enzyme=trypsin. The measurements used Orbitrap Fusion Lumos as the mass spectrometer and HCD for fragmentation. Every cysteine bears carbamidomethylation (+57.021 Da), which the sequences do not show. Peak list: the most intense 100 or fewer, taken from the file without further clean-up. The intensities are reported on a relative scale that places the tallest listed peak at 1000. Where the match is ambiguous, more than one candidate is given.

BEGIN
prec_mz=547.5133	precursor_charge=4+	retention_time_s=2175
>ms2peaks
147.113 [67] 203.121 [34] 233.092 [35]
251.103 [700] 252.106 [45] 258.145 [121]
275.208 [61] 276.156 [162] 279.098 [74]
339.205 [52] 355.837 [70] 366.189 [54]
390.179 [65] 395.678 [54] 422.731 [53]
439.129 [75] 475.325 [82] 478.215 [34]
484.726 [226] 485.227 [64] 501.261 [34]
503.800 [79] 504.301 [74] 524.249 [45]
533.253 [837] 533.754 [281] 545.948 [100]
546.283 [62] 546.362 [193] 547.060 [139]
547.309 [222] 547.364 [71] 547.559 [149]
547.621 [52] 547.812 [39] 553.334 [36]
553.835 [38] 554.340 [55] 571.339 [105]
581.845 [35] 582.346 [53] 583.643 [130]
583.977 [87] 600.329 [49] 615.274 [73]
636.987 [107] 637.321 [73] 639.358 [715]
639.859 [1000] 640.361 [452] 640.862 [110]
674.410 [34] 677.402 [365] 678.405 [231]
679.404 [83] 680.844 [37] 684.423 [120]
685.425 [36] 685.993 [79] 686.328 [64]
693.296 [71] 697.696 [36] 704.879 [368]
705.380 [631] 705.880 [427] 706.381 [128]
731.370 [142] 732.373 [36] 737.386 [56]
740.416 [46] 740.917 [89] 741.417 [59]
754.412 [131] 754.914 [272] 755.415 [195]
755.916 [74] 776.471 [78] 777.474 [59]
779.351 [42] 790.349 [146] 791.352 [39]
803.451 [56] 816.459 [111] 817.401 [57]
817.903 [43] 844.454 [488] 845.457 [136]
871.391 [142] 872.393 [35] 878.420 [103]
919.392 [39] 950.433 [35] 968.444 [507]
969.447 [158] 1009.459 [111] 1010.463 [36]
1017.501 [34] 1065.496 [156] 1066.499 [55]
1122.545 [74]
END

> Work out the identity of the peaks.
y1+	147.113
a2+	251.103
a2+ 13C	252.106
y2-H2O+	258.145
y2+	276.156
b2+	279.098
y10+++	355.837
b6++	390.179
b3+	439.129
y4+	478.215
y9++	484.726
y9++ 13C	485.227
int(CIAR)	501.261
y10-H2O++	524.249
y10++	533.253
y10++ 13C	533.754
y16+++	583.643
y16+++ 13C	583.977
y5+	615.274
y17+++	636.987
y17+++ 13C	637.321
b6+	779.351
y8+	871.391
y8+ 13C	872.393
b7+	878.420
y9-H2O+	950.433
y9+	968.444
y9+ 13C	969.447
b8+	1009.459
b8+ 13C	1010.463
y10+	1065.496
y10+ 13C	1066.499
b9+	1122.545

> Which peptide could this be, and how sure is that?
DYCIARVMLPPGAQHSDEK
Est. probability: 0.99
Likely interfering peptide: GRLNRLPAAGVGDMVMATVKK, charge 4, m/z 546.81; its peaks: y2+ 275.208, y4+ 475.325, y5+ 546.362, y6+ 677.402, y7+ 776.471